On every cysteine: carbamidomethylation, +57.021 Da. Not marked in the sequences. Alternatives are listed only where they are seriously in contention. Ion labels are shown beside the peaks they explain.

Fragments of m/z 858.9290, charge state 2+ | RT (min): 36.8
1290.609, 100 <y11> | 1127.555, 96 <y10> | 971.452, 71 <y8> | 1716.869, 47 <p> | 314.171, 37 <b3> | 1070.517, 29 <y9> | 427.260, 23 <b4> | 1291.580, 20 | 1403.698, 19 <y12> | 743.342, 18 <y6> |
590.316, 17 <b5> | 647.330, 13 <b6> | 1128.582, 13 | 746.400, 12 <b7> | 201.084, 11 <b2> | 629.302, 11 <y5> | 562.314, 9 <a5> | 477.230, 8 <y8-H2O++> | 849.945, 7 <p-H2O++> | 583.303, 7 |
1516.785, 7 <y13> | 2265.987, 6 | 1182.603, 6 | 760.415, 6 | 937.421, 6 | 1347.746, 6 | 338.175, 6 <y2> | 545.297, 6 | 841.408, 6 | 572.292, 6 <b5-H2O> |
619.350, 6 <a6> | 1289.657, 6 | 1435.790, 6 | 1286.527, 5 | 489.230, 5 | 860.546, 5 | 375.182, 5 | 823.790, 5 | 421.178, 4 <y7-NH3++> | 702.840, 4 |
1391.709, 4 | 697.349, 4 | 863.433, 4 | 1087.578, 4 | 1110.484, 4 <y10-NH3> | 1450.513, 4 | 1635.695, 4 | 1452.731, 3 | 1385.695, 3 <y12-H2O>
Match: AELLYGVIDNSGFYR, probability 0.99
Modified residues: none; Chemical formula: C79H117N19O24; Monoisotopic mass: 1715.8519 Da; Error: -4.9 ppm; Matched intensity: 79%; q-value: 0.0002; From protein: Phosphoserine aminotransferase (serC, A6T700); Position in protein: 273-287; Species: Klebsiella pneumoniae; Measured neutral mass: 1715.843 Da; Stretches of unproven order: A1-E2, I8-D9, S11-F13, Y14-R15

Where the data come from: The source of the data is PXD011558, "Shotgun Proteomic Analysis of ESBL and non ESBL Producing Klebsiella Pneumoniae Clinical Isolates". organism=Klebsiella pneumoniae subsp. pneumoniae KP5-1. Shotgun proteomics of clinical Klebsiella pneumoniae isolates, comparing isolates that produce extended-spectrum beta-lactamase (ESBL) with non-producers. Proteins were proteolysed with trypsin. Instrument of acquisition: TripleTOF 5600.